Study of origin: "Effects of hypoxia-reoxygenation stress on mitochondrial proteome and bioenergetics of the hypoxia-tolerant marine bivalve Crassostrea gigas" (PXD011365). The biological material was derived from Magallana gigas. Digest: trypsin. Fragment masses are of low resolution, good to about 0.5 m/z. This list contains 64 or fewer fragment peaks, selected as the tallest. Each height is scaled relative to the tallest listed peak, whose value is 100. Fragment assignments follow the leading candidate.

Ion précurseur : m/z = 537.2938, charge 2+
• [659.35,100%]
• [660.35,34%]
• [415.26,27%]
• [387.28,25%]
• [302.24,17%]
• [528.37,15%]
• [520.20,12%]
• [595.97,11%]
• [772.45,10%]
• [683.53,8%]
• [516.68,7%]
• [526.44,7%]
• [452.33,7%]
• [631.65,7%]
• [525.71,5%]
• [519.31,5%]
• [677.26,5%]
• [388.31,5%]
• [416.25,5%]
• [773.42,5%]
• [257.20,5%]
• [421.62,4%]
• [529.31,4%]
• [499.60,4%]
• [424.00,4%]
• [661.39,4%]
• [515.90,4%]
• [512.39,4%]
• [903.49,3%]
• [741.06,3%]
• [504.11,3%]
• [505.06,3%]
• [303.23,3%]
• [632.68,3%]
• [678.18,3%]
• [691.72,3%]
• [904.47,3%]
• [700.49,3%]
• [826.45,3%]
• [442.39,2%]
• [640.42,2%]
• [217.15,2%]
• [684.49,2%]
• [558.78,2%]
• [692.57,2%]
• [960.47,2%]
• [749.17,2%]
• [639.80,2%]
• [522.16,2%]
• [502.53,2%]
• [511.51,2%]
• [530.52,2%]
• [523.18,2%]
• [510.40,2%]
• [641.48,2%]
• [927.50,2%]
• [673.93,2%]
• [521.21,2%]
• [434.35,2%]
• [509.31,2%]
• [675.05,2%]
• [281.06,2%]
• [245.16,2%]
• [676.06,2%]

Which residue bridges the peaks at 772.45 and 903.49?
gap=131.04; residue=methionine (M); residue mass=131.04

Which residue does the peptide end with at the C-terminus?
Lysine, i.e. K.

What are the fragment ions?
434.35  y3
659.35  y5
772.45  y6
903.49  y7
960.47  y8
302.24  b3
415.26  b4
512.39  b5
640.42  b6
826.45  b7
927.50  b8
528.37  precursor-18^2+
660.35  y5 13C
773.42  y6 13C

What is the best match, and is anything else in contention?
LGMIPQWTK (99%)

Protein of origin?
Large ribosomal subunit protein uL3m (A0A8W8JX40), residues 122 to 130 (not unique: other genes encoding it, 1).

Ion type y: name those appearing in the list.
y3, y5, y6, y7 and y8.

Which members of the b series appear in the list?
b3, b4, b5, b6, b7 and b8.